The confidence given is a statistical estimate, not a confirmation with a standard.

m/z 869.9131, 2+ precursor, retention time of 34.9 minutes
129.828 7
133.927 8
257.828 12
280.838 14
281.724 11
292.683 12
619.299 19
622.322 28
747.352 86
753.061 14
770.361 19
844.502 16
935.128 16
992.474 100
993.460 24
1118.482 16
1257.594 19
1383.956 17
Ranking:
* AQGPQHQPGSEGPSYAK (good)
Modified residues: none; Monoisotopic mass: 1737.8071 Da; Error: +2.6 ppm; Share of listed intensity explained: 62%; Stretches of unproven order: A1-Q2, G3-Q5, P8-E11, G12-K17
Fragment assignments:
* 622.32 = y6
* 992.47 = y10
* 1257.59 = y12
* 770.36 = y15++
* 619.30 = b6
* 747.35 = b7

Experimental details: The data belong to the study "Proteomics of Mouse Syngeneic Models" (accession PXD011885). The sample originates from Mus musculus. Experimental condition: strain: LLCsr; tumor type: lung cancer; extract: membrane-enriched fraction. Protease for the digest: trypsin. Spectra were recorded on Q Exactive using HCD fragmentation.